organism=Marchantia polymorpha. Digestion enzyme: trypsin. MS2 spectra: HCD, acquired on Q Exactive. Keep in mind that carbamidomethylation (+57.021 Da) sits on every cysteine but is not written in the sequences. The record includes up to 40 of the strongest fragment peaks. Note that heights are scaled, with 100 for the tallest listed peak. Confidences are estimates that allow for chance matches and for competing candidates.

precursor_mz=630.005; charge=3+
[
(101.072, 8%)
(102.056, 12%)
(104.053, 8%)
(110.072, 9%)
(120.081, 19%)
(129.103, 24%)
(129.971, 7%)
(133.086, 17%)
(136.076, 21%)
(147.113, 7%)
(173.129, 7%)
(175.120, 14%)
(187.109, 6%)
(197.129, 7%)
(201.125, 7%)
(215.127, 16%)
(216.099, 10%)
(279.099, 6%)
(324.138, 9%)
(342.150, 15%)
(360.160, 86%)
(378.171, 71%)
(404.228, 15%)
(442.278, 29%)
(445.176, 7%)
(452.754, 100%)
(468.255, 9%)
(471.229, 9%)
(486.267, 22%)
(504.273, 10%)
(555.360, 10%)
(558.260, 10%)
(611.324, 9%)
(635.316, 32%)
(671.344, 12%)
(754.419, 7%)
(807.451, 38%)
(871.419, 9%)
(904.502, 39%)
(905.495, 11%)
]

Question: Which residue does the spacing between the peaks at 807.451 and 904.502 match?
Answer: Gap: 97.051 | Match: proline (P) | Residue mass: 97.053

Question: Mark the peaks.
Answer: y1 = 175.12; y5 = 611.32; y7 = 807.45; y7++ = 404.23; y8 = 904.50; y8++ = 452.75; b4 = 445.18; b5 = 558.26; b6 = 671.34; b8 = 871.42; internal PMEL = 471.23; immonium E = 102.06; immonium M = 104.05; immonium H = 110.07

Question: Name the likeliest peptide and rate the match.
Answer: SPMELIAEIPPVEVHAR (prob. 99%)

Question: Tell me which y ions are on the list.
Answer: y1, y5, y7 and y8.

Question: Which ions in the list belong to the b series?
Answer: b4, b5, b6 and b8.